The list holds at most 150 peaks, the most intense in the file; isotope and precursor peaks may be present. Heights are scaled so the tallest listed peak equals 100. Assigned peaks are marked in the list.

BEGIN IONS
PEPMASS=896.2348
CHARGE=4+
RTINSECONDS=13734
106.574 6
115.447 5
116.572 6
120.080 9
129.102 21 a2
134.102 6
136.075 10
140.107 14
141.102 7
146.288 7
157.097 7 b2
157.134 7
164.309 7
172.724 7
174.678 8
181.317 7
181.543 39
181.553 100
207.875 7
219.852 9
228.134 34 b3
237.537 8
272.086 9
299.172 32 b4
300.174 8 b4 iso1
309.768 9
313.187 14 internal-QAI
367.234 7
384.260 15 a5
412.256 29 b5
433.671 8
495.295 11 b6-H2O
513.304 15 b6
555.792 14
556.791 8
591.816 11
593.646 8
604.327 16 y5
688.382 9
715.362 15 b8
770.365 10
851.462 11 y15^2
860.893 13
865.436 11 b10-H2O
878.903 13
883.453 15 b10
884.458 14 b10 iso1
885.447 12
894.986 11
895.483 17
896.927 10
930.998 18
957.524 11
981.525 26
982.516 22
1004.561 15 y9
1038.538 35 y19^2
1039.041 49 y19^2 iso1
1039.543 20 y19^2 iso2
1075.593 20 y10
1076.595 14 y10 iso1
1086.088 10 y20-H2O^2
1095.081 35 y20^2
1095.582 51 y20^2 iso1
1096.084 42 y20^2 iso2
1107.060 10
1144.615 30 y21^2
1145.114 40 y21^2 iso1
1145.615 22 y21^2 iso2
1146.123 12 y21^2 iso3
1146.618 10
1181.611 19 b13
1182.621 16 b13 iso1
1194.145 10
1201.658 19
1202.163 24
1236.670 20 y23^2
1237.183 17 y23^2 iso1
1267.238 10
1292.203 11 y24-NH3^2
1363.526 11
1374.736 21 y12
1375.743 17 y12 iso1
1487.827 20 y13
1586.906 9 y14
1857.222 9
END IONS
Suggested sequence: GVAALTSDPAVQAIVLDTASDVLDK(prop)ASSLIEEAKK
Estimated probability: 85%
Molecular formula: C156H265N39O56
Theoretical neutral mass: 3580.9087 Da
Explained intensity: 57%
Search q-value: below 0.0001
Protein match: Talin-1 (TLN1, Q9Y490)
Residues: 1137-1171
Protein's organism: Homo sapiens
Observed mass: 3580.910 Da

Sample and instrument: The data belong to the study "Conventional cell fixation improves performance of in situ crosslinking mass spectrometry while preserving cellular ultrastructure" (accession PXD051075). Species listed for the study: Escherichia coli and Homo sapiens. The digestion used trypsin. The mass spectrometer used was Orbitrap Eclipse, with HCD as the fragmentation method.